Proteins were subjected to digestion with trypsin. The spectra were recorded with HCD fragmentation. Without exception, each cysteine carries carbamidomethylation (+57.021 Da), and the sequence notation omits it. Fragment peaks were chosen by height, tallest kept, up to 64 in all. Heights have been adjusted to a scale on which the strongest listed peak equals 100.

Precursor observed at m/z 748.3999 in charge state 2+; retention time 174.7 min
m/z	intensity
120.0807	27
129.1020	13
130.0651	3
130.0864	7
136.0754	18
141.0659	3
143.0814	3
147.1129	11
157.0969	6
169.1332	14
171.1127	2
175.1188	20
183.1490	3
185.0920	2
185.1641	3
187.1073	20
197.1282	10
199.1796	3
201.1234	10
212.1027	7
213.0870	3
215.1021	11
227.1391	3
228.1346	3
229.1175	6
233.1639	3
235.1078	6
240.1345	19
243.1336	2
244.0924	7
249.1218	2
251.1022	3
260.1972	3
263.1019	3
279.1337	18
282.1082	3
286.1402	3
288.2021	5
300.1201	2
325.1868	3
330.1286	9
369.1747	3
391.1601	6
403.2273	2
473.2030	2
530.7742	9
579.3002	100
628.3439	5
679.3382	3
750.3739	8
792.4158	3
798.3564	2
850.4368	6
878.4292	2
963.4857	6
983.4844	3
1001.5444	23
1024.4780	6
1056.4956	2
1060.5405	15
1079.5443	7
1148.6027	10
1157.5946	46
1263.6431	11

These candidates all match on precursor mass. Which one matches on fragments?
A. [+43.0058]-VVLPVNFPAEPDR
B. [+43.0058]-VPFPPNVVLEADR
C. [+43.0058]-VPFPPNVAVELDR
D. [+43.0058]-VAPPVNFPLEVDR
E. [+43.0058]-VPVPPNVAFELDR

Answer: E ([+43.0058]-VPVPPNVAFELDR).

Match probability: 0.90
Peak assignments: 120.0807: immonium F; 143.0814: b1; 169.1332: PV-CO internal; 171.1127: VA internal; 175.1188: y1; 197.1282: PV internal; 201.1234: LD-CO internal; 212.1027: PN internal; 229.1175: LD internal; 240.1345: b2; 243.1336: EL internal; 403.2273: y3; 530.7742: y9++; 579.3002: y10++; 679.3382: y5; 750.3739: y6; 963.4857: y8; 1060.5405: y9; 1157.5946: y10